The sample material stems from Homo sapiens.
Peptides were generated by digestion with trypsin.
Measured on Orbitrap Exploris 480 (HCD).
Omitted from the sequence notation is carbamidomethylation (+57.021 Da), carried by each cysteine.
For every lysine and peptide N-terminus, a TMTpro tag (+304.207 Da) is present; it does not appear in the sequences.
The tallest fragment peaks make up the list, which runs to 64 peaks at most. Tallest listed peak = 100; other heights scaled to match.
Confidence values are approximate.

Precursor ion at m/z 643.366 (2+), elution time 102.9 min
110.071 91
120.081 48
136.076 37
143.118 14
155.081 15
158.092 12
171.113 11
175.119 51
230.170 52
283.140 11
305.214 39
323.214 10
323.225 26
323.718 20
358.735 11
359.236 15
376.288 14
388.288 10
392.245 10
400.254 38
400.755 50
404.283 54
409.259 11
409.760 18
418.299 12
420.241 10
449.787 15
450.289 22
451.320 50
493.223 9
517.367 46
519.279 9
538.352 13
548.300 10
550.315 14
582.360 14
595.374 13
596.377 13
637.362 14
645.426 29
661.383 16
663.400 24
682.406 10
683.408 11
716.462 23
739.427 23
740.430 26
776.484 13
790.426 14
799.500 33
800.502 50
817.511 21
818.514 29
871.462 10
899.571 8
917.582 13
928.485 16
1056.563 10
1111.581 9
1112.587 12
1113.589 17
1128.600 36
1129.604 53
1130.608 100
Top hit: SASLLFGMR
Match probability: 90%
Lower-ranked matches: nothing close
Elemental formula: C51[13C]7H97N13[15N]2O15S
Share of listed intensity explained: 14%
Backbone bonds with an ion: 5 of 8
Protein's organism: Homo sapiens
Neutral mass: 1284.717 Da
Order not fixed by the main ion series: A2-S3, F6-M8
Assignments: 120.081 [immonium F]; 158.092 [y1-NH3+]; 175.119 [y1+]; 305.214 [intact tag]; 392.245 [b1+]; 493.223 [y4-NH3+]; 550.315 [b3+]; 663.400 [b4+]; 776.484 [b5+]
Probable second peptide in the scan: VLQATVVAVGSGSK [z=3] - 451.320 [y1+]; 517.367 [b2+]; 538.352 [y2+]; 595.374 [y3+]; 645.426 [b3+]; 682.406 [y4+]; 716.462 [b4+]; 739.427 [y5+]; 817.511 [b5+]